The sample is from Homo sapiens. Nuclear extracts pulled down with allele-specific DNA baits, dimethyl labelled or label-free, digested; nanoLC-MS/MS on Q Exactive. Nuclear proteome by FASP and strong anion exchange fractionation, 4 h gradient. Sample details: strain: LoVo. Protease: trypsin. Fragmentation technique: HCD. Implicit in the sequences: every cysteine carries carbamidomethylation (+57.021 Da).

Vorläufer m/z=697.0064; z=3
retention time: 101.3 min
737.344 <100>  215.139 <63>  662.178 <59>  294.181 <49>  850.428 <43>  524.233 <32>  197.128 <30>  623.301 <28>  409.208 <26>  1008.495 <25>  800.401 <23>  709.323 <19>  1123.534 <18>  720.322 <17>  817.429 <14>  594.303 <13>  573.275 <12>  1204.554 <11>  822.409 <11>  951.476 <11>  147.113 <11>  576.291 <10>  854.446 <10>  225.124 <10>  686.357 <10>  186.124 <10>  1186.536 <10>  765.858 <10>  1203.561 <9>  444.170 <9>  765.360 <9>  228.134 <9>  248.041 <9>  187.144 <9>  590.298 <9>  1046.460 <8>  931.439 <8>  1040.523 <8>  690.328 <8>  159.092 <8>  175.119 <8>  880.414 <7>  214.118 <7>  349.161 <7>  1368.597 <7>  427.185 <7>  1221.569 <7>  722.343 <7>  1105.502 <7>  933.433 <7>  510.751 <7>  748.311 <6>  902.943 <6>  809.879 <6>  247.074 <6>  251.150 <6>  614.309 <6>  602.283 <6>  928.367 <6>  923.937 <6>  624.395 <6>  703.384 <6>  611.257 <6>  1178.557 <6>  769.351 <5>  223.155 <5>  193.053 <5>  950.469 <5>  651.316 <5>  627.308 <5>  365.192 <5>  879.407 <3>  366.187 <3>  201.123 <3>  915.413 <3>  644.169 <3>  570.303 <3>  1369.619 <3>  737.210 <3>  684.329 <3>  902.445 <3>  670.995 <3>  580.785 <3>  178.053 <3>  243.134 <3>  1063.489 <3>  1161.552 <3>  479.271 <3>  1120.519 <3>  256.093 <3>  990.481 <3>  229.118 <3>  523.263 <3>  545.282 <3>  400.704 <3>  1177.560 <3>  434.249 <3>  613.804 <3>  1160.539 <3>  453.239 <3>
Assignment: EIGK[Carbamyl]HINMDGTINVDDFK
Estimated confidence: 0.80
Alternative assignments: [Carbamyl]-EIGKHINMDGTINVDDFK - 0.15
Positional isomers that this scan does not fully resolve.
From protein: U5 small nuclear ribonucleoprotein 200 kDa helicase (SNRNP200, O75643)
Neutral mass: 2087.997 Da
Labelled peaks, assuming the first: 147.113 y1 +K; 294.181 y2 +F; 409.208 y3 +D; 524.233 y4 +D; 623.301 y5 +V; 737.344 y6 +N; 850.428 y7 +I; 951.476 y8 +T; 1008.495 y9 +G; 1123.534 y10 +D; 1368.597 y12 +NM; 809.879 y14²⁺ +HI; 923.937 y16²⁺ +GK[Carbamyl]; 243.134 b2 +EI; 720.322 y6-NH3; 990.481 y9-H2O; 225.124 b2-H2O; 590.298 b5-H2O; 703.384 b6-H2O; 817.429 b7-H2O; 1063.489 b9-H2O; 1120.519 b10-H2O; 1221.569 b11-H2O; 215.139 a2; 186.124 internal-NV-CO; 214.118 internal-NV; 223.155 internal-HI-CO; 228.134 internal-IN; 247.074 internal-MD; 251.150 internal-HI; 365.192 internal-HIN; 366.187 internal-GK[Carbamyl]H; 444.170 internal-NVDD; 479.271 internal-IGK[Carbamyl]H